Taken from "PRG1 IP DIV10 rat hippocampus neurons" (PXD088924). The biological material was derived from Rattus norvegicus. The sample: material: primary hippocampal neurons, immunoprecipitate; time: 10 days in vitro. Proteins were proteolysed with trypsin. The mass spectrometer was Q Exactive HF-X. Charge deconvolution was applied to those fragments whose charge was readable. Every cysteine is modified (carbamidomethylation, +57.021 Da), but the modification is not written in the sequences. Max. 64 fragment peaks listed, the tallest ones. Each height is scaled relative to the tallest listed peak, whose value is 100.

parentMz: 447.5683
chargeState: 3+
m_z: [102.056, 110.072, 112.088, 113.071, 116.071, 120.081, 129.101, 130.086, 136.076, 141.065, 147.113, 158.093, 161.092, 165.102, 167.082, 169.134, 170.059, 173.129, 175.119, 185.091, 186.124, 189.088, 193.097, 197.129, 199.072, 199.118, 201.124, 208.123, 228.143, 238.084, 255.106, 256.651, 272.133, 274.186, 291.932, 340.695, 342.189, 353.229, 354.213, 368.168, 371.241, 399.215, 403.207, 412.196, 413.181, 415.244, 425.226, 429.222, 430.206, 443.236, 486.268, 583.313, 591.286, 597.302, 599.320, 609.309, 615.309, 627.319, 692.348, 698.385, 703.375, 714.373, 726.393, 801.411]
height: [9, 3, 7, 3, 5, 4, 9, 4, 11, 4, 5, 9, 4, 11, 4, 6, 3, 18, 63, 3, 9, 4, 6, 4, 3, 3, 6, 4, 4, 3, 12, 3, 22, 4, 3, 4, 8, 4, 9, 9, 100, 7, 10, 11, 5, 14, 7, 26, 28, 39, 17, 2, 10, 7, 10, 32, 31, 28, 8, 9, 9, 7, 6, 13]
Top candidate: RANTPSVEDPVR (near certain)
Modifications: none
Monoisotopic mass: 1339.6844 Da
Intensity explained: 60%
Cleavages seen: 10 of 11
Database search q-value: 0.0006
From protein: Phospholipid phosphatase-related protein type 4 (Plppr4, Q7TMB7)
Measured neutral mass: 1339.683 Da
Peptide ends: one end was not made by the enzyme
Ions assigned:
371.241,y3
175.119,y1
443.236,b4
609.309,b6-H2O
615.309,y5
627.319,b6
486.268,y4
415.244,a4
801.411,y7
102.056,imm E
158.093,y1-NH3
186.124,y3++
354.213,y3-NH3
342.189,b3
112.088,imm R-NH3
597.302,y5-H2O
714.373,y6
425.226,b4-H2O
726.393,b7
169.134,internal PV-CO
228.143,b2
167.082,internal PS-H2O
197.129,internal PV
353.229,y3-H2O
274.186,y2
185.091,internal PS